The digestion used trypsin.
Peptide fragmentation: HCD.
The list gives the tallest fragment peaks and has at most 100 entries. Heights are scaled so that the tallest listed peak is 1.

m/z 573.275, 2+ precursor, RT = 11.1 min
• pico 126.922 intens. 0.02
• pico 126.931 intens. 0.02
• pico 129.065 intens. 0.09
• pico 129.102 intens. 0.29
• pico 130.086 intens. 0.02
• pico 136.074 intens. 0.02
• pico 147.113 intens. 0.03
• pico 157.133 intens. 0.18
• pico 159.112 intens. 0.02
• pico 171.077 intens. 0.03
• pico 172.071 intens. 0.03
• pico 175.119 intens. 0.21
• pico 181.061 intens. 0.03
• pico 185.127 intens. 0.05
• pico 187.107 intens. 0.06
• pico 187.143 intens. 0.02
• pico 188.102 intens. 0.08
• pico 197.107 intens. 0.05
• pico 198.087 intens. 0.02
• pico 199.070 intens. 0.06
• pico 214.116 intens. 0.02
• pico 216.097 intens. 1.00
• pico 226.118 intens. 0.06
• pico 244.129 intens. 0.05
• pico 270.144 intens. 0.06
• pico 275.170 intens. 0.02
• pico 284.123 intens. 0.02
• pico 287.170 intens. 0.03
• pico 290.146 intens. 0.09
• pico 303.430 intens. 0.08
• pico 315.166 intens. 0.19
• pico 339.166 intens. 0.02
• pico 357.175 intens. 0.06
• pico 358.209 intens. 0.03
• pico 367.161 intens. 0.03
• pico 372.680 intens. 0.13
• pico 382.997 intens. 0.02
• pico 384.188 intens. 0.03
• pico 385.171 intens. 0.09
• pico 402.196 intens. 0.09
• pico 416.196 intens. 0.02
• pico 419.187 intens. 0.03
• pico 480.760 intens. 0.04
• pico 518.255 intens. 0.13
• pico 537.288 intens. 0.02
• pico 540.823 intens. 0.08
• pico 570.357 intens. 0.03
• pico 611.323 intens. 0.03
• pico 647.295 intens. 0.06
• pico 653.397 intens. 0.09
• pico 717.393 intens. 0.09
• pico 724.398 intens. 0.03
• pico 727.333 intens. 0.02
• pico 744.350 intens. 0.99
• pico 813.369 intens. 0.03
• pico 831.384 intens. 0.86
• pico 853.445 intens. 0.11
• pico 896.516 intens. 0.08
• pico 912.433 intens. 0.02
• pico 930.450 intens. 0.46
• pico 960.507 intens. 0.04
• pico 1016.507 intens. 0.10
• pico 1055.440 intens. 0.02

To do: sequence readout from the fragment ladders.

A precursor at m/z 573.275 with charge 2+ means a neutral mass of 1144.535 Da.

y ladder, read from the C-terminal end, beginning with water plus a proton (19.018):
y1 175.119: +156.101 = R
y2 290.146: +115.027 = D
y3 419.187: +129.041 = E
y4 518.255: +99.068 = V
y5 647.295: +129.040 = E
y6 744.350: +97.055 = P
y7 831.384: +87.034 = S
y8 930.450: +99.066 = V
From the last y ion to the intact peptide (MH+): 215.09 = tentatively N + T, or Q + S, order unknown

Series: b; read from: N-terminus; start: a proton (1.007):
b2 216.097: +215.090 = tentatively N + T, or Q + S, order unknown
b3 315.166: +99.069 = V
b4 402.196: +87.030 = S

The steps fix <gap 215.090>VSPEVEDR, where a mass stands for residues that they leave open.

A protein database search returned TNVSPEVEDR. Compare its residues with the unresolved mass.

TN weighs 215.091, for the gap of 215.090.
Calculated mass 1144.536 Da; observed 1144.535 Da.

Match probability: 99%
Peak labels:
175.12	y1
290.15	y2
419.19	y3
518.26	y4
647.30	y5
744.35	y6
372.68	y6²⁺
831.38	y7
416.20	y7²⁺
930.45	y8
216.10	b2
315.17	b3
402.20	b4
813.37	y7-H2O
912.43	y8-H2O
198.09	b2-H2O
199.07	b2-NH3
384.19	b4-H2O
385.17	b4-NH3
188.10	a2
287.17	a3
159.11	int(VS-CO)
187.11	int(VS)
214.12	int(NV)